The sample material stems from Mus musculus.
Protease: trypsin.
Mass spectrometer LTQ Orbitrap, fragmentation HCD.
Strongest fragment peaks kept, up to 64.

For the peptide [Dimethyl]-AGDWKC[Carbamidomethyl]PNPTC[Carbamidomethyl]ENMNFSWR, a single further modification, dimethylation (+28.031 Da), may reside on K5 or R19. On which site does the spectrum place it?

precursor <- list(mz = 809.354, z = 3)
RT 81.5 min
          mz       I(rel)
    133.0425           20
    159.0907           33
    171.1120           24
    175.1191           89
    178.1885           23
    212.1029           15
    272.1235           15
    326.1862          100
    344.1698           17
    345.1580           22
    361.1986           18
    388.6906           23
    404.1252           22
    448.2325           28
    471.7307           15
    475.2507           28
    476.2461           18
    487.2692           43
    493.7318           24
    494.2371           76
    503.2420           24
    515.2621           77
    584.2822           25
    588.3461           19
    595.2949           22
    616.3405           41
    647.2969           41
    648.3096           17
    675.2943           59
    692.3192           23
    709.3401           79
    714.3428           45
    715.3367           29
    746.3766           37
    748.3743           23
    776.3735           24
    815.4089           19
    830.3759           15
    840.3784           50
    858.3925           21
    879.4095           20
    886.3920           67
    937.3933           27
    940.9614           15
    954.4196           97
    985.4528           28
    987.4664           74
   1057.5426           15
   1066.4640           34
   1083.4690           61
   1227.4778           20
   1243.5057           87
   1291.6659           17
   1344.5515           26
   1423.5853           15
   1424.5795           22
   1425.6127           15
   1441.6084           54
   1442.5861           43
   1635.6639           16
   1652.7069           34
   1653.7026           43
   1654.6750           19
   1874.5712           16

The observation of y1 at 175.1191, y7 at 954.4196 and y9 at 1243.5057 is consistent with K5 and inconsistent with R19. The site is K5: [Dimethyl]-AGDWK[Dimethyl]C[Carbamidomethyl]PNPTC[Carbamidomethyl]ENMNFSWR.

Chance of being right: 0.90
Peak identities:
* 133.0425 = immonium C(cam)
* 159.0907 = immonium W
* 175.1191 = y1
* 272.1235 = b3
* 344.1698 = y2-NH3
* 361.1986 = y2
* 404.1252 = internal-C[Carbamidomethyl]EN
* 448.2325 = y3
* 503.2420 = internal-WK[Dimethyl]C[Carbamidomethyl]
* 515.2621 = internal-GDWK[Dimethyl]
* 595.2949 = y4
* 692.3192 = y5-NH3
* 709.3401 = y5
* 840.3784 = y6
* 937.3933 = y7-NH3
* 954.4196 = y7
* 985.4528 = b8
* 1083.4690 = y8
* 1243.5057 = y9
* 1344.5515 = y10
* 1423.5853 = y11-H2O
* 1424.5795 = y11-NH3
* 1441.6084 = y11
* 1635.6639 = y13-NH3
* 1652.7069 = y13
* 1653.7026 = y13 13C